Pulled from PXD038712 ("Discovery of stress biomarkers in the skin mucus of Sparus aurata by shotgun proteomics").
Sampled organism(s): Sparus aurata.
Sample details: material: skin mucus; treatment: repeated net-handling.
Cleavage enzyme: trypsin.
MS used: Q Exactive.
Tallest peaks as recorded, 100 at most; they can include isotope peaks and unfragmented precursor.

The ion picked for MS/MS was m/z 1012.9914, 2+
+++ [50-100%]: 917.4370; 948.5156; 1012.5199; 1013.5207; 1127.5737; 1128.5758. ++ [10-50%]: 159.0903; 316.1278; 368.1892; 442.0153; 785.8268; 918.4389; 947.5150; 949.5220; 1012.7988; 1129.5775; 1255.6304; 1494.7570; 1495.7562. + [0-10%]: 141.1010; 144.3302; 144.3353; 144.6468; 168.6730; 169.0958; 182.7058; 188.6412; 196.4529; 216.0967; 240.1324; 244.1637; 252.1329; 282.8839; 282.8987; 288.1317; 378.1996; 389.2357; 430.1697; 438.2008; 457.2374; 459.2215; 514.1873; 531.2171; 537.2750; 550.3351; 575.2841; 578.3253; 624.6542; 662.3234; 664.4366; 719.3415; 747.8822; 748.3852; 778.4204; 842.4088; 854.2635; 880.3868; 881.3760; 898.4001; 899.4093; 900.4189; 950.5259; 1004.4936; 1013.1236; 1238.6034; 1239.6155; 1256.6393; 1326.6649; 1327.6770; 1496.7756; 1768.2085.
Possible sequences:
- WENTPAAQPIPTGSGSQAGR, probability 0.99
Modifications: none | Formula: C86H133N27O30 | Calculated mass: 2023.9712 Da | Matched intensity: 56% | Cleavages seen: 10 of 19 | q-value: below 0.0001 | Protein match: Vacuolar protein-sorting-associated protein 36 (VPS36, A0A671VRP0) | Protein positions: 131-150 | Taxon: Sparus aurata | Stretches of unproven order: W1-E2, P5-A6, P9-I10, P11-T12, G15-R20
Ion assignments: 141.1010 [int PA-CO], 159.0903 [Imm-W], 169.0958 [int PA], 216.0967 [int NT], 240.1324 [int PAA], 288.1317 [a2+], 316.1278 [b2+], 368.1892 [int PAAQ], 430.1697 [b3+], 459.2215 [y10++], 514.1873 [b4-NH3+], 531.2171 [b4+], 575.2841 [y6+], 578.3253 [int PAAQPI], 662.3234 [y7+], 719.3415 [y8+], 747.8822 [y16++], 748.3852 [y16++ M+1], 880.3868 [b8-H2O+], 881.3760 [b8-NH3+], 898.4001 [b8+], 899.4093 [b8+ M+1], 900.4189 [b8+ M+2], 917.4370 [y10+], 918.4389 [y10+ M+1], 1127.5737 [y12+], 1128.5758 [y12+ M+1], 1129.5775 [y12+ M+2], 1238.6034 [y13-NH3+], 1239.6155 [y13-NH3+ M+1], 1255.6304 [y13+], 1256.6393 [y13+ M+1], 1326.6649 [y14+], 1327.6770 [y14+ M+1], 1494.7570 [y16+], 1495.7562 [y16+ M+1]